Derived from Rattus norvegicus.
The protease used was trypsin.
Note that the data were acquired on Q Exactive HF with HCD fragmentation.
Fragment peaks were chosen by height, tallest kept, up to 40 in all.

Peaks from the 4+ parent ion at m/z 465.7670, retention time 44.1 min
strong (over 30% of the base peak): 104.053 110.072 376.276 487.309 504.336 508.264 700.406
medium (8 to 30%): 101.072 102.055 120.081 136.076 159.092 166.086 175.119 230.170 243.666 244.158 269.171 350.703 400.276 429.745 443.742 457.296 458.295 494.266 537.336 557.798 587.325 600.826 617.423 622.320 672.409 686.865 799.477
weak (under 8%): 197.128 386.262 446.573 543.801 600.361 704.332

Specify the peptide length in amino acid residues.
11 residues.

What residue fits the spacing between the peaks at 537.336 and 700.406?
The observed gap, 163.070, agrees with the residue mass of tyrosine (Y), 163.063.

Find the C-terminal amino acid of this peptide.
Residue: lysine (K).

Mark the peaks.
376.276 -> y1; 504.336 -> y2; 617.423 -> y3; 400.276 -> b2; 537.336 -> b3; 269.171 -> b3 2+; 700.406 -> b4; 350.703 -> b4 2+; 443.742 -> b5 2+; 508.264 -> b6 2+; 557.798 -> b7 2+; 622.320 -> b8 2+; 487.309 -> y2-NH3; 244.158 -> y2-NH3 2+; 101.072 -> imm Q; 102.055 -> imm E; 110.072 -> imm H; 136.076 -> imm Y; 159.092 -> imm W; 230.170 -> cleaved tag

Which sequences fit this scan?
#1 [TMT6plex]-GIHYWEVELQK[TMT6plex] (confidence 0.99)